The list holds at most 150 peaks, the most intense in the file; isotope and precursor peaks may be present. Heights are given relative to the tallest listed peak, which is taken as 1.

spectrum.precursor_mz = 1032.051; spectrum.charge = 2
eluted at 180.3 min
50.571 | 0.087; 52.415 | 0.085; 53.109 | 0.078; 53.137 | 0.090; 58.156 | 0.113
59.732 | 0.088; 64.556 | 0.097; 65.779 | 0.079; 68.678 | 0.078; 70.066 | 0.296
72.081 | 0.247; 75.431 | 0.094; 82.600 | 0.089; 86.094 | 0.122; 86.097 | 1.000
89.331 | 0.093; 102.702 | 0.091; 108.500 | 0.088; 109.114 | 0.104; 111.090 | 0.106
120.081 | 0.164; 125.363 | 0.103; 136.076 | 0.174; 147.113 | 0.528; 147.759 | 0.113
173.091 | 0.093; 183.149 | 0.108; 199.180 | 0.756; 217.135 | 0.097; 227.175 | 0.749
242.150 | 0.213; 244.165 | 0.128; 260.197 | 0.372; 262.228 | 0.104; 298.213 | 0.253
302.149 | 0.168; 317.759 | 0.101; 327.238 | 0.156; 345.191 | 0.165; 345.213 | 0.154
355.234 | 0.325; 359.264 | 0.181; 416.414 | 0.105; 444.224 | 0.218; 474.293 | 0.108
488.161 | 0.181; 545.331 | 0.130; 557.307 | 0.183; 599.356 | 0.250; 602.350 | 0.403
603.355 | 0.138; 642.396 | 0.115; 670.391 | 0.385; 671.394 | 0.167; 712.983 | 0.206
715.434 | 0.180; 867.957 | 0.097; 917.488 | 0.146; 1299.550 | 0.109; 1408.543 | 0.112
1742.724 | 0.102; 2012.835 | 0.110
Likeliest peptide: ILAGPFATMMLSDLGADVIK
Reliability: 99%
Not ruled out: -
Modified residues: none; Elemental formula: C93H155N21O27S2; Intensity explained: 64%; Cleavages seen: 13 of 19; Protein's organism: Cryptococcus neoformans; Residues the ladder does not order: P5-F6, T8-L11, S12-D13
Fragment assignments:
* 70.066 = imm P
* 72.081 = imm V
* 86.097 = imm L/I
* 120.081 = imm F
* 147.113 = y(1)
* 173.091 = internal-AT
* 199.180 = a(2)
* 227.175 = b(2)
* 242.150 = internal-LAG
* 260.197 = y(2)
* 298.213 = b(3)
* 302.149 = internal-GPF
* 327.238 = a(4)
* 355.234 = b(4)
* 359.264 = y(3)
* 474.293 = y(4)
* 545.331 = y(5)
* 599.356 = b(6)
* 602.350 = y(6)
* 603.355 = y(6) iso1
* 642.396 = a(7)
* 670.391 = b(7)
* 671.394 = b(7) iso1
* 715.434 = y(7)
* 917.488 = y(9)

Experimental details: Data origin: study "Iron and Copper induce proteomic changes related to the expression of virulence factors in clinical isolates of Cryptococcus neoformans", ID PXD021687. Sample source (organism): Cryptococcus neoformans VNI. Experimental condition: strain: clinical isolate 2807 (VNI); material: cytoplasmic protein extract of yeast cells; medium: minimal medium. The protein sample was treated with trypsin for digestion. Acquisition instrument: Q Exactive HF.